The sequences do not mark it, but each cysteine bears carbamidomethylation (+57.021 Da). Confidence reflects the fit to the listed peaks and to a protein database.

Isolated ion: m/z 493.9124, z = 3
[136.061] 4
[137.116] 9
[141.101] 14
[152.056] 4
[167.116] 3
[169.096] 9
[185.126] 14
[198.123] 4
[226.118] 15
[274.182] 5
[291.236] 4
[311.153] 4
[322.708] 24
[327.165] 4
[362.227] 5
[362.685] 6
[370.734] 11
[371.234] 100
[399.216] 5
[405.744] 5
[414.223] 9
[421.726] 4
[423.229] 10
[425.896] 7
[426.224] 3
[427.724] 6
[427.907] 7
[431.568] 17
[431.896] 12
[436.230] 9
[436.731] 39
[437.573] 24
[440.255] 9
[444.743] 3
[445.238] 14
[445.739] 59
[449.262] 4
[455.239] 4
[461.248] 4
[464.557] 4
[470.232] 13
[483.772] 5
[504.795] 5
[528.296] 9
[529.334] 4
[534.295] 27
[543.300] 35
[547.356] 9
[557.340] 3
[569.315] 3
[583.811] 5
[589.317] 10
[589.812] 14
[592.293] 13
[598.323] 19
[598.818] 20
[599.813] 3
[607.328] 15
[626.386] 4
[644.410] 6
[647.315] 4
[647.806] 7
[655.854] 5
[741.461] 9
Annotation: 185.126 -> y1, 547.356 -> y4, 274.182 -> y4^2+, 644.410 -> y5, 322.708 -> y5^2+, 741.461 -> y6, 371.234 -> y6^2+, 592.293 -> y10^2+, 470.232 -> y12^3+, 169.096 -> b2, 167.116 -> y1-H2O, 405.744 -> y7-H3PO4^2+, 449.262 -> y8-H3PO4^2+, 543.300 -> y10-H3PO4^2+, 607.328 -> y11-H3PO4^2+, 647.315 -> y11-H2O^2+, 647.806 -> y11-NH3^2+, 655.854 -> y12-H3PO4^2+, 141.101 -> a2, 461.248 -> precursor-H3PO4^3+, 198.123 -> int(PQ-CO), 226.118 -> int(PQ), 327.165 -> int(PQT), 557.340 -> int(PPPVR[Label:13C(6)15N(4)])
Top hit: APQTSSS[Phospho]PPPVR[Label:13C(6)15N(4)]R[Label:13C(6)15N(4)]
Assignment confidence: 0.95
Elemental formula: C46[13C]12H99N12[15N]8O22P | Matched intensity: 43% | Observed mass: 1478.715 Da | Order not shown by the fragments: T4-S7, P10-R12

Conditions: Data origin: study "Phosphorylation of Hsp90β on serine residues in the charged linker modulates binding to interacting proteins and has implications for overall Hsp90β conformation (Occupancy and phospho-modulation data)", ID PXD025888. Taxon: Homo sapiens. The measurements were made on Orbitrap Fusion.